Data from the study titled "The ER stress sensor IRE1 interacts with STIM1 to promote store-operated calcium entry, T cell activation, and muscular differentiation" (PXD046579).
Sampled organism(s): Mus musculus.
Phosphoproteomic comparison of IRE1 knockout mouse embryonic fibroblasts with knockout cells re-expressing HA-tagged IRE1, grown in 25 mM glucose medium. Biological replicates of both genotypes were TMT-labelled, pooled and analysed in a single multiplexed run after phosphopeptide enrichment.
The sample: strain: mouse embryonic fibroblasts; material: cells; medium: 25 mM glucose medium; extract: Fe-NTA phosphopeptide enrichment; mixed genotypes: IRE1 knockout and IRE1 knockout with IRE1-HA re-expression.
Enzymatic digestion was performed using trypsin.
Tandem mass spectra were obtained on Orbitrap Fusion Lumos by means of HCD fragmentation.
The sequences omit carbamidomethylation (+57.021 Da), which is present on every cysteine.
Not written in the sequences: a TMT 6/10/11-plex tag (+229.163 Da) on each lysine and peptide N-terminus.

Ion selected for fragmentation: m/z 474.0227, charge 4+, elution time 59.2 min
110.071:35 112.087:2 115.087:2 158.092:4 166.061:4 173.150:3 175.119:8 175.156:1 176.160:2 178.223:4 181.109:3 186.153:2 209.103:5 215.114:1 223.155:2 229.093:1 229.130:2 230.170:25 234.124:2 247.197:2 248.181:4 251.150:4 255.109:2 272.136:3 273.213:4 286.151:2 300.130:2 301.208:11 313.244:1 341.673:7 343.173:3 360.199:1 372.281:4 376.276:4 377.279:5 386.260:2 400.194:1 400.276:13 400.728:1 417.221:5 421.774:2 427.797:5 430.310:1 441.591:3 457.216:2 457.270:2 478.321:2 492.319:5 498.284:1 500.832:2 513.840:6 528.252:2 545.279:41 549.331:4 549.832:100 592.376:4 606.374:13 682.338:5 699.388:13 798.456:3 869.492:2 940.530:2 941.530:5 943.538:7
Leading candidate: AVPKEDIHAGGGGAR
P(correct): 99%
Modifications: only the fixed ones
Error: -0.9 ppm
Explained intensity: 78%
Bonds covered: 10 of 14
Neutral mass: 1892.062 Da
Interpreted peaks: 110.071 = imm. H; 112.087 = imm. R-NH3; 158.092 = y1-NH3+; 175.119 = y1+; 181.109 = HA-CO internal; 209.103 = HA internal; 223.155 = IH-CO internal; 229.093 = GGGG internal; 229.130 = y2-NH3+; 230.170 = cleaved tag; 251.150 = IH internal; 273.213 = a1+; 286.151 = y3-NH3+; 301.208 = b1+; 341.673 = y8++; 343.173 = y4-NH3+; 360.199 = y4+; 372.281 = a2+; 400.194 = y5-NH3+; 400.276 = b2+; 417.221 = y5+; 427.797 = b4++; 457.216 = y6-NH3+; 492.319 = b5++; 528.252 = y7-NH3+; 545.279 = y7+; 549.832 = b6++; 606.374 = b7++; 682.338 = y8+; 699.388 = PKED internal